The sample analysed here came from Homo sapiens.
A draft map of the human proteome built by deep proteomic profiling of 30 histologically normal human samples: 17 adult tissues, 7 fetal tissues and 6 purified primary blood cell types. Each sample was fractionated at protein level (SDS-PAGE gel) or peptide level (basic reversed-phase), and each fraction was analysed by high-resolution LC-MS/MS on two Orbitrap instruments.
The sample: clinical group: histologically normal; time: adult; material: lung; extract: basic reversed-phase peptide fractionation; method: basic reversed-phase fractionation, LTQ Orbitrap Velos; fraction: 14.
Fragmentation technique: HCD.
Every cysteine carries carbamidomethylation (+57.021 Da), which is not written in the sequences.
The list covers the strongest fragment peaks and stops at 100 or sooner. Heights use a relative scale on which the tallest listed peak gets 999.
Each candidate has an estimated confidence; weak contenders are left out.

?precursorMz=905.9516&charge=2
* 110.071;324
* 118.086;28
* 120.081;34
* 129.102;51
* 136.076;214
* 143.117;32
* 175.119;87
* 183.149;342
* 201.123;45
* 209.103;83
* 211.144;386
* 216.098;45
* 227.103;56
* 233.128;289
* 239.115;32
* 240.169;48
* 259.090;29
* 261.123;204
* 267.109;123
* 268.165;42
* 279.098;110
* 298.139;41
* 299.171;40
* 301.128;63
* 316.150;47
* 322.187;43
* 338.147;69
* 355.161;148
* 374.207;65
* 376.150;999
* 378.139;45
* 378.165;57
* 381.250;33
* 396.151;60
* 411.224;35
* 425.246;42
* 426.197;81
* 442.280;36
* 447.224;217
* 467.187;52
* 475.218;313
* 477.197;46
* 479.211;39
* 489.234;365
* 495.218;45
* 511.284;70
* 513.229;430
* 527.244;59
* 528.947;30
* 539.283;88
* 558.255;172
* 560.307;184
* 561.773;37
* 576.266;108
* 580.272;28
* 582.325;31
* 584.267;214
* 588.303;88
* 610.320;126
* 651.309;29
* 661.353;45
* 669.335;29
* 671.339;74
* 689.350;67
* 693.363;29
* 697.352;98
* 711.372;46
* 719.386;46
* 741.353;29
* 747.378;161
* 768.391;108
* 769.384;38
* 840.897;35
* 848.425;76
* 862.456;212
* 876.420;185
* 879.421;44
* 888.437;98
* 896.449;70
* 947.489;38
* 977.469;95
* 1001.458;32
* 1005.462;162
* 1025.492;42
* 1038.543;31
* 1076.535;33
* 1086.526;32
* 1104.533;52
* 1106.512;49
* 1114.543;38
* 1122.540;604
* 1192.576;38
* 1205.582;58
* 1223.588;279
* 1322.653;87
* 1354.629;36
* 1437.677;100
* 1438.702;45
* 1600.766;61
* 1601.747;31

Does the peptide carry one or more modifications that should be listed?
No.

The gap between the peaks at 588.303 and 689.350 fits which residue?
The separation is 101.047, consistent with threonine (T) at residue mass 101.048.

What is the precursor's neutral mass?
It comes to 1809.889 Da, via (m/z − 1.00728) × 2.

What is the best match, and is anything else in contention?
LPYDVTPEQALAHEEV
Certainty: 99%

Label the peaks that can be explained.
immonium H	110.07
y1	118.09
immonium Y	136.08
a2	183.15
int. VT	201.12
int. AH	209.10
b2	211.14
int. PE	227.10
int. PY-28	233.13
int. HE-28	239.12
int. PY	261.12
int. HE	267.11
int. YD	279.10
int. DVT-18	298.14
int. DVT	316.15
int. LAH	322.19
int. AHE	338.15
int. PEQ	355.16
b3	374.21
int. PYD	376.15
int. HEE-18	378.14
int. YDV	378.17
int. HEE	396.15
int. PEQA	426.20
int. AHEE	467.19
int. PYDV	475.22
int. YDVT	479.21
b4	489.23
y4-18	495.22
y4	513.23
int. PEQAL	539.28
a5	560.31
y10(2+)	561.77
int. PYDVT	576.27
y5	584.27
b5	588.30
int. PEQALA	610.32
a6	661.35
b6-18	671.34
b6	689.35
y6	697.35
y7	768.39
y15-17(2+)	840.90
y8-17	879.42
y8	896.45
y9	1025.49
y10-18	1104.53
b10	1114.54
y10	1122.54
y11-18	1205.58
y11	1223.59
y12	1322.65
y13	1437.68

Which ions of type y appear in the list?
y1, y4, y5, y6, y7, y8, y9, y10, y11, y12 and y13.

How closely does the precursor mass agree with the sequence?
Theoretical m/z = 905.9465, thus error = +5.6 ppm.

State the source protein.
Ras GTPase-activating-like protein IQGAP1 (IQGAP1, P46940), residues 1112 to 1127.

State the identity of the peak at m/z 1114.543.
m/z 1114.543 is labelled b10, which refers to the first 10 residues (LPYDVTPEQA), charge 1+.